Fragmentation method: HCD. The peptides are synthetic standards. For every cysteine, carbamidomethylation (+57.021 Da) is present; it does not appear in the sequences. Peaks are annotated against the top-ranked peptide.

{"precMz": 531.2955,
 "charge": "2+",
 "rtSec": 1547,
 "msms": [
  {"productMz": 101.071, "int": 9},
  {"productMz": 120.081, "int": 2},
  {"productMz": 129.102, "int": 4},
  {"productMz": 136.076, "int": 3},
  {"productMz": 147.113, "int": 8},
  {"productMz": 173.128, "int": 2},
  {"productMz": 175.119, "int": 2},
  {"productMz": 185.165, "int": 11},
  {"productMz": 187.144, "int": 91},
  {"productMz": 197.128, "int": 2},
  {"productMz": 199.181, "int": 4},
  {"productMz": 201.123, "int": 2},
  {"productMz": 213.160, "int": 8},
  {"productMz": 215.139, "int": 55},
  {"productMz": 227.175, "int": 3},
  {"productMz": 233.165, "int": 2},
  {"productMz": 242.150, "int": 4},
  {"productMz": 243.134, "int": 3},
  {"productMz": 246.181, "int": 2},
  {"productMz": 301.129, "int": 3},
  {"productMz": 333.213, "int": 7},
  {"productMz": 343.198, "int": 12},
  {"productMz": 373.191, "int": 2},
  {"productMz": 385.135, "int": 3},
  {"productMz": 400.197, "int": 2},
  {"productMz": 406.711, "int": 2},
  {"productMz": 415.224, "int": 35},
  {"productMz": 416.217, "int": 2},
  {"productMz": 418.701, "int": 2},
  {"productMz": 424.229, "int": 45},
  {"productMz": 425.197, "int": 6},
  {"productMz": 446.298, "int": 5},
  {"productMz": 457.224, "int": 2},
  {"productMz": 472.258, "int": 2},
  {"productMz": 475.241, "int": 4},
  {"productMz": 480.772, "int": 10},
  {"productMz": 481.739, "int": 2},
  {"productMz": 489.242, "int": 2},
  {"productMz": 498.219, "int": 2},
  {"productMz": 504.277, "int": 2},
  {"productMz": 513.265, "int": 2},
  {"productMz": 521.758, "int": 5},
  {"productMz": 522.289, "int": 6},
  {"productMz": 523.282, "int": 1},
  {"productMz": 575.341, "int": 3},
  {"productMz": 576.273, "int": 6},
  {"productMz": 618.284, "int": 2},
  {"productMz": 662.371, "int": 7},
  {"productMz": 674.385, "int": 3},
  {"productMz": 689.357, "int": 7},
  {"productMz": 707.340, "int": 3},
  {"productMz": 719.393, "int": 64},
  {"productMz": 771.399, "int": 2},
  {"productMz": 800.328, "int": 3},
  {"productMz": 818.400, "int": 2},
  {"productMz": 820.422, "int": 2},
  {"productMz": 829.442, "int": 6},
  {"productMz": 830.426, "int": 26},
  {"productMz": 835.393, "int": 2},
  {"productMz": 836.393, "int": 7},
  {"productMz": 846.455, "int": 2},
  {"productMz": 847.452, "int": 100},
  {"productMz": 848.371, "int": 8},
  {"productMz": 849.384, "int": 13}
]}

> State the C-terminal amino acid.
K, lysine.

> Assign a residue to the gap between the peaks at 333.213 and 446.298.
Observed 113.085, residue mass 113.084, matched to leucine or isoleucine (L/I).

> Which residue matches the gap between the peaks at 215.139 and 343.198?
Gap 128.059: glutamine (Q), residue mass 128.059.

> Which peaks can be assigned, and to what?
147.113,y1 +K
246.181,y2 +V
333.213,y3 +S
446.298,y4 +L
575.341,y5 +E
662.371,y6 +S
719.393,y7 +G
847.452,y8 +Q
424.229,y8²⁺
480.772,y9²⁺ +L
215.139,b2 +TL
343.198,b3 +Q
129.102,y1-H2O
829.442,y8-H2O
830.426,y8-NH3
415.224,y8-H2O²⁺
472.258,y9-NH3²⁺
197.128,b2-H2O
187.144,a2
522.289,parent-H2O²⁺
173.128,LS-CO internal
201.123,LS internal
242.150,LQ internal
243.134,EL internal
101.071,imm. Q

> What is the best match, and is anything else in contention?
TLQGSELSVK 99%

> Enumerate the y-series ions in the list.
y1, y2, y3, y4, y5, y6, y7, y8 and y9.

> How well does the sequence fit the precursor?
From the calculated m/z, 531.2955, an error of 0.0 ppm follows.

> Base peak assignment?
m/z 847.452 is due to y8, that is, the last 8 residues (QGSELSVK), charge 1+.